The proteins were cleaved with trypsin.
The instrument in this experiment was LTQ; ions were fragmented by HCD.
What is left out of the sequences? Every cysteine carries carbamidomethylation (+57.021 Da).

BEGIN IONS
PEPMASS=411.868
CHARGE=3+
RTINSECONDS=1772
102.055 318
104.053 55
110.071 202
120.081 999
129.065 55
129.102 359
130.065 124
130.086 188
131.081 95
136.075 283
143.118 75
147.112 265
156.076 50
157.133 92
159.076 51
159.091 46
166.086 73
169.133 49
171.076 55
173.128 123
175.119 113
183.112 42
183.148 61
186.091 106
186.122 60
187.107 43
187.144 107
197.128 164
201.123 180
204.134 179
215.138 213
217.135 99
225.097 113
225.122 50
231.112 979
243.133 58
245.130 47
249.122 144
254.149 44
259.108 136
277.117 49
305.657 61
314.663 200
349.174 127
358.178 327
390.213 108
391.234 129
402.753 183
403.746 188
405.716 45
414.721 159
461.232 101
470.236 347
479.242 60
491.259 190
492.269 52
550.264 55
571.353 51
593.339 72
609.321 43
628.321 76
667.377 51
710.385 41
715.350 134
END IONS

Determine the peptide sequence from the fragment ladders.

The neutral mass of the precursor (m/z 411.868, 3+) is 1232.582 Da.

y ladder (C-terminus first), start = water + proton (19.018):
y1 147.112: +128.094 = K
y2 204.134: +57.022 = G
y3 390.213: +186.079 = W
y4 491.259: +101.046 = T
y5 628.321: +137.062 = H
y6 715.350: +87.029 = S
End of the y ladder to MH+: 518.24 = unidentified residues

So far the sequence reads <518.24>SHTWGK, with masses in place of the unread parts.

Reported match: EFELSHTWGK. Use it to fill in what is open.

Gap 518.24 -> EFEL (518.238)
Total: 1232.583 Da calculated, 1232.582 Da from the precursor.

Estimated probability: 99%
Marked peaks: 147.112 (y_1) | 204.134 (y_2) | 390.213 (y_3) | 491.259 (y_4) | 628.321 (y_5) | 314.663 (y_5²⁺) | 715.350 (y_6) | 358.178 (y_6²⁺) | 414.721 (y_7²⁺) | 479.242 (y_8²⁺) | 277.117 (b_2) | 129.102 (y_1-H2O) | 130.086 (y_1-NH3) | 186.122 (y_2-H2O) | 187.107 (y_2-NH3) | 305.657 (y_5-H2O²⁺) | 349.174 (y_6-H2O²⁺) | 405.716 (y_7-H2O²⁺) | 470.236 (y_8-H2O²⁺) | 259.108 (b_2-H2O) | 102.055 (a_1) | 249.122 (a_2) | 173.128 (int(LS-CO)) | 183.112 (int(LS-H2O)) | 201.123 (int(LS)) | 215.138 (int(EL-CO)) | 225.097 (int(SH)) | 225.122 (int(EL-H2O)) | 243.133 (int(EL)) | 110.071 (immonium H) | 120.081 (immonium F) | 159.091 (immonium W)